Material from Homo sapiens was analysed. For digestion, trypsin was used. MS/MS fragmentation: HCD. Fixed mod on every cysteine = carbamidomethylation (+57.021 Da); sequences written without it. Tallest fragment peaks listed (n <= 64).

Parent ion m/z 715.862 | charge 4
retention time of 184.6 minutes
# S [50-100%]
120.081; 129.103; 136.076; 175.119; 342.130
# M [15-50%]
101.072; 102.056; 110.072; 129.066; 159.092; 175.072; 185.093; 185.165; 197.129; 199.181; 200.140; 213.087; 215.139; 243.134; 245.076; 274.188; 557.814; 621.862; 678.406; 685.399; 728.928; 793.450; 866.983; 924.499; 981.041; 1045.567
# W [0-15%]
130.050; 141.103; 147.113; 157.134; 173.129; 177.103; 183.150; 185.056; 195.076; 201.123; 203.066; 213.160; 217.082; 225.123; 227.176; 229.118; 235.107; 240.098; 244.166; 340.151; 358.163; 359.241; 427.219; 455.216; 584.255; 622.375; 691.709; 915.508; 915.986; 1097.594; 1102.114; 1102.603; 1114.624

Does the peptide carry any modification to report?
No, none to report.

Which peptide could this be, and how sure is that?
DSNPDEIEIDFETLKPTTLRELER (near certain)

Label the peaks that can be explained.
[(102.056, "E immonium"), (120.081, "F immonium"), (175.072, "a2"), (175.119, "y1"), (185.056, "b2-H2O"), (203.066, "b2"), (340.151, "int DEI-H2O"), (342.130, "int PDE"), (358.163, "int DEI"), (455.216, "int PDEI"), (557.814, "y9 2+"), (584.255, "int PDEIE"), (621.862, "y10 2+"), (678.406, "y11 2+"), (728.928, "y12 2+"), (793.450, "y13 2+"), (866.983, "y14 2+"), (915.986, "y15-NH3 2+"), (924.499, "y15 2+"), (981.041, "y16 2+"), (1045.567, "y17 2+"), (1097.594, "y9-NH3"), (1102.114, "y18 2+"), (1114.624, "y9")]